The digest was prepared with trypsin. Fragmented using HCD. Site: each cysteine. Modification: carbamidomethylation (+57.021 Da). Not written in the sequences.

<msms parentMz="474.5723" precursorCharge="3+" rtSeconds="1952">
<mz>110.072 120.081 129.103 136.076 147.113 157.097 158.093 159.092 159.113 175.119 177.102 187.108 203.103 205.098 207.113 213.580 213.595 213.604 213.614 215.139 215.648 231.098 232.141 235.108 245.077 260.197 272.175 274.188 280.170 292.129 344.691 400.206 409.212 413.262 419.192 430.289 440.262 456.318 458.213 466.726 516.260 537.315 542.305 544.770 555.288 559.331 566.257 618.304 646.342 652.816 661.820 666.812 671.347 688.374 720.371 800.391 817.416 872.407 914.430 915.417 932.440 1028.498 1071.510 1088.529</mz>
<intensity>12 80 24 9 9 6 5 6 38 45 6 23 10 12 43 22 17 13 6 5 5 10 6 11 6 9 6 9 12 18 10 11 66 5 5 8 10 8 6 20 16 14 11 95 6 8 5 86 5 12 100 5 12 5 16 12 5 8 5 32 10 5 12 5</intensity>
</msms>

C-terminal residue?
Arginine, R.

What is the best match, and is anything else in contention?
VSFGVDEEERVR
Confidence in the match: secure

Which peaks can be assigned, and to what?
661.820 → y11++
544.770 → y9++
618.304 → y10++
120.081 → imm F
409.212 → y6++
175.119 → y1
207.113 → SF-CO internal
159.113 → a2
915.417 → y7-NH3
129.103 → GV-CO internal
187.108 → b2
466.726 → y7++
292.129 → SFG internal
516.260 → y8++
1071.510 → y9-NH3
280.170 → y4++
205.098 → FG internal
800.391 → y6-NH3
652.816 → y11-H2O++
671.347 → y5-NH3
235.108 → SF internal
542.305 → y4-NH3
400.206 → y6-H2O++
344.691 → y5++
932.440 → y7
274.188 → y2
430.289 → y3
559.331 → y4
245.077 → DE internal
458.213 → y7-NH3++
177.102 → FG-CO internal
157.097 → GV internal
688.374 → y5
817.416 → y6
215.648 → y3++
413.262 → y3-NH3
914.430 → y7-H2O
158.093 → y1-NH3
566.257 → b10-NH3++
419.192 → FGVD internal
1088.529 → y9